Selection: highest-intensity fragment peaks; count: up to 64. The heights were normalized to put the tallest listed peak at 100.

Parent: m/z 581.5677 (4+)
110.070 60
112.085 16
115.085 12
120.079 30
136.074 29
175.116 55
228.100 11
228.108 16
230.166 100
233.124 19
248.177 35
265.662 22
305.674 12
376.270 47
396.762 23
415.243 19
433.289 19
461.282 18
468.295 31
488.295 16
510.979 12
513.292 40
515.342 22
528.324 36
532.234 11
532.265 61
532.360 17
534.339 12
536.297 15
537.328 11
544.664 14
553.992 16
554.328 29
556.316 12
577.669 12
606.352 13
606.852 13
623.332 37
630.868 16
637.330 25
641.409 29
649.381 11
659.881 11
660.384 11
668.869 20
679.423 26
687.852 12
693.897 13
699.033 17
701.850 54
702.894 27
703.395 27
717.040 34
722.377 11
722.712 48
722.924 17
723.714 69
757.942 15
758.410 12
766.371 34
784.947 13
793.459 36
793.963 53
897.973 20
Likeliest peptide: [TMT6plex]-GSRPYESGPLEEFLK[TMT6plex]R
Conf.: good
Other contenders: none in contention
Modifications: a TMT 6/10/11-plex tag on the N-terminus and a TMT 6/10/11-plex tag on K15; Calculated monoisotopic mass: 2322.2738 Da; Share of listed intensity explained: 38%; Backbone bonds with an ion: 7 of 15; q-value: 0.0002; From protein: 85/88 kDa calcium-independent phospholipase A2 (Pla2g6, P97819); Location: 552-567; Organism: Mus musculus; Neutral mass: 2322.242 Da; Order not fixed by the main ion series: G1-R3, P4-E6, S7-G8, P9-L10, F13-K15
Peak labels: 112.085 = Imm-R-NH3; 120.079 = Imm-F; 136.074 = Imm-Y; 175.116 = y1+; 230.166 = tag ion; 265.662 = b3++; 305.674 = b4-NH3++; 396.762 = y4++; 461.282 = y5++; 513.292 = b3-NH3+; 515.342 = y2-NH3+; 532.265 = b8++; 630.868 = y8++; 637.330 = b10++; 701.850 = b11++; 702.894 = y10++; 703.395 = y10++ 13C; 758.410 = y11-H2O++; 766.371 = b12++

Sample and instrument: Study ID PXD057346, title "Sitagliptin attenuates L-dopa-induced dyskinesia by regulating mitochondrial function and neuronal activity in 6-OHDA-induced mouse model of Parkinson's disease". This one is from Mus musculus. Sample conditions: run type: fraction series; material: striatum; mixed conditions: vehicle + L-dopa and sitagliptin + L-dopa; fraction: fraction 07. Digestion was done with trypsin. Data were collected with HCD fragmentation on Orbitrap Exploris 240.